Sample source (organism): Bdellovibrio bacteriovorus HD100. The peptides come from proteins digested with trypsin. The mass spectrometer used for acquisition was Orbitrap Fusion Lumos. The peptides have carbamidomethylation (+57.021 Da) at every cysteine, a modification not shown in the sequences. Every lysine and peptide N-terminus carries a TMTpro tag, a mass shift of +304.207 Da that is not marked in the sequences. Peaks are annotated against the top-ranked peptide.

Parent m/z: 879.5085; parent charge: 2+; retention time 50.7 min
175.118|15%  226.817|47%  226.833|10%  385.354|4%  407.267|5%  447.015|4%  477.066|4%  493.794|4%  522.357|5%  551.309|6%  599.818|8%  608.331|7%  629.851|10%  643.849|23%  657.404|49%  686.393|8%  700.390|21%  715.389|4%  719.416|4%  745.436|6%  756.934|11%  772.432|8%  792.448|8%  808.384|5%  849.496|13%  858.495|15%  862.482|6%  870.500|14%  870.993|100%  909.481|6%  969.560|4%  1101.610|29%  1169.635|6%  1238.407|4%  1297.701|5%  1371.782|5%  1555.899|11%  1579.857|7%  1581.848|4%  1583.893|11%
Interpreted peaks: 175.118 is y(1), 657.404 is y(6), 772.432 is y(7), 909.481 is y(8), 1169.635 is y(10), 1297.701 is y(11), 1101.610 is b(6), 551.309 is b(6)++, 608.331 is b(7)++, 643.849 is b(8)++, 700.390 is b(9)++, 756.934 is b(10)++, 1583.893 is b(11), 792.448 is b(11)++, 719.416 is b(3)-NH3, 969.560 is b(5)-NH3, 599.818 is b(7)-NH3++, 1555.899 is a(11), 870.500 is parent-H2O++, 870.993 is parent-NH3++
Interpretation: RQFIHDNALLAR
ID confidence: near certain
Molecular formula: C72[13C]7H129N23[15N]2O20; Calculated mass: 1757.0021 Da; Precursor error: +0.2 ppm; Matched intensity: 67%; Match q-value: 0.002; Protein match: DNA gyrase subunit B (gyrB, Q6MRR8)